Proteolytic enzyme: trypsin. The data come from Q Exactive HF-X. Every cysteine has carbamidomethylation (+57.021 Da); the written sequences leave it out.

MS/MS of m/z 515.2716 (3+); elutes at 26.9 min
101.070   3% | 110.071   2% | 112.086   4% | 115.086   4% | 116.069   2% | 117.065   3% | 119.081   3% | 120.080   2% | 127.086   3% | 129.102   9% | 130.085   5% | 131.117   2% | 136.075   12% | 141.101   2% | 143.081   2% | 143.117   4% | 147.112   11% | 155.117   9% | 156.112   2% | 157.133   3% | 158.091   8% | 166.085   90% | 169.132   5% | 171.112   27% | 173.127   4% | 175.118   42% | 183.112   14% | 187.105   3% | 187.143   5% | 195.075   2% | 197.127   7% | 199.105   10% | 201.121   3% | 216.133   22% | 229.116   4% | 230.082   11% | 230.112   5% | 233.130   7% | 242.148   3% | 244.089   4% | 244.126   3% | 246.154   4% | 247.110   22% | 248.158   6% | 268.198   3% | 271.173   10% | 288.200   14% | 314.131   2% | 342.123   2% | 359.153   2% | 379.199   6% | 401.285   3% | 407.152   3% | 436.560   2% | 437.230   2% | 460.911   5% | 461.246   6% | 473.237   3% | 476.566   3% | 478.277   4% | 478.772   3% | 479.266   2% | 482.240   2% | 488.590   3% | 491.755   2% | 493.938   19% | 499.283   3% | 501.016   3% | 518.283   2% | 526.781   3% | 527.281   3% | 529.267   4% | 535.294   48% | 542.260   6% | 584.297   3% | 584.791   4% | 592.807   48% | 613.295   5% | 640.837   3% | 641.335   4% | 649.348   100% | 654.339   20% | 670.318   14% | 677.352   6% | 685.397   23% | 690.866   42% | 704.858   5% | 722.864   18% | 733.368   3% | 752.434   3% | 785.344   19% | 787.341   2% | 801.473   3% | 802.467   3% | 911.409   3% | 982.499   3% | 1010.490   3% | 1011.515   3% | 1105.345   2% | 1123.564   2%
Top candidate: VM[Oxidation]IDNNRPNSVLR
Confidence: 99%
Modified residues: oxidation on M2
Monoisotopic mass: 1542.7937 Da
Precursor error: -0.4 ppm
Explained intensity: 47%
Bond coverage: 8 of 12
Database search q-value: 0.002
Precursor neutral mass: 1542.793 Da
Order not fixed by the main ion series: N6-R7, P8-V11
Peaks accounted for: [(175.118, "y(1) +R"), (288.200, "y(2) +L"), (685.397, "y(6)"), (478.277, "y(8) 2+ +NR"), (535.294, "y(9) 2+ +N"), (592.807, "y(10) 2+ +D"), (649.348, "y(11) 2+ +I"), (722.864, "y(12) 2+ +M[Oxidation]"), (247.110, "b(2) +VM[Oxidation]"), (158.091, "y(1)-NH3"), (271.173, "y(2)-NH3"), (526.781, "y(9)-NH3 2+"), (584.297, "y(10)-NH3 2+"), (640.837, "y(11)-NH3 2+"), (690.866, "y(12)-CH4SO 2+"), (183.112, "b(2)-CH4SO"), (493.938, "prec-CH4SO 3+"), (112.086, "imm R-NH3"), (527.281, "y(9)-NH3 2+ isotope"), (641.335, "y(11)-NH3 2+ isotope")]